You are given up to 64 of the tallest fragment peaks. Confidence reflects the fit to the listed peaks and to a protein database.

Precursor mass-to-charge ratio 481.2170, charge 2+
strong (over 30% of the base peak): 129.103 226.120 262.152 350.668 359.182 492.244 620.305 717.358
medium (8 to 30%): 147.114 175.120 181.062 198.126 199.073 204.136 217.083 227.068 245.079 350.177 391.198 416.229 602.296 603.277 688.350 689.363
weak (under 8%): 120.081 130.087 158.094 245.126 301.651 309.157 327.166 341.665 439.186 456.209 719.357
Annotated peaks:
492.244	y4
359.182	y6^2
717.358	y6
620.305	y5
262.152	y2
350.668	y6-17^2
226.120	int. PQ
603.277	y5-17
350.177	y6-18^2
391.198	y3
227.068	b2-18
175.120	y1
198.126	int. PQ-28
217.083	a2
602.296	y5-18
245.079	b2
158.094	y1-17
327.166	int. PQT
301.651	y5-18^2
309.157	int. PQT-18
245.126	y2-17
456.209	int. PQTE
Proposed peptide: EDPQTESR (0.99)
Chemical formula: C37H60N12O18; Theoretical neutral mass: 960.4149 Da; Mass error: +4.8 ppm; Intensity explained: 77%; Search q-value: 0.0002

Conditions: Source species: Arabidopsis thaliana. Sample details: strain: Col-0; genotype: wild type; material: seedlings (cotyledons); treatment: lincomycin; time: 6 days after sowing; extract: soluble protein fraction. For digestion, trypsin was used. These spectra were measured on Q Exactive.